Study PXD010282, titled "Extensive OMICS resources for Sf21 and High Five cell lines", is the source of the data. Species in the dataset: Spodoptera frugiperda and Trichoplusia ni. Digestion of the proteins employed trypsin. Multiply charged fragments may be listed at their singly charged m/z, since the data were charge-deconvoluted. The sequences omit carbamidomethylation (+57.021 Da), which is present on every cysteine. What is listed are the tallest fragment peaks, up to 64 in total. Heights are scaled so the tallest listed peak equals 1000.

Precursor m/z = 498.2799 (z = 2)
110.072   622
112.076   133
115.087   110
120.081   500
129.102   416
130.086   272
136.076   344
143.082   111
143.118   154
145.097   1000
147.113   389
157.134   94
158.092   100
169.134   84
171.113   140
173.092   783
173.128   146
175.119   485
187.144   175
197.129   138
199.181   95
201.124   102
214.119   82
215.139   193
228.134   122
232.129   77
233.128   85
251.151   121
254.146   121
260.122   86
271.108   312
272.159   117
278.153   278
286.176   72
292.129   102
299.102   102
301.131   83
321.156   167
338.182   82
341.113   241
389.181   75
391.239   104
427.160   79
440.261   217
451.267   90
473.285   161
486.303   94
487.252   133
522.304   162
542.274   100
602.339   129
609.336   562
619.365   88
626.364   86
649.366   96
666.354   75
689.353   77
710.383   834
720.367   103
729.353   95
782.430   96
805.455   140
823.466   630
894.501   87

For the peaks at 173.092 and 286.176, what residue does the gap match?
A gap of 113.084 fits leucine or isoleucine (L/I), residue mass 113.084.

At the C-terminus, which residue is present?
The residue is arginine (R).

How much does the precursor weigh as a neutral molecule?
994.545 Da, which is the difference m/z − 1.00728 multiplied by 2.

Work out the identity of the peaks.
mz,ion
175.119,y1
338.182,y2
451.267,y3
522.304,y4
609.336,y5
710.383,y6
823.466,y7
894.501,y8
173.092,b2
286.176,b3
158.092,y1-NH3
321.156,y2-NH3
805.455,y7-H2O
145.097,a2
187.144,LT-CO internal
197.129,LT-H2O internal
215.139,LT internal
260.122,TSA internal
272.159,SAI internal
136.076,Y immonium

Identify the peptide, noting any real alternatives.
TALTSAIYR, confident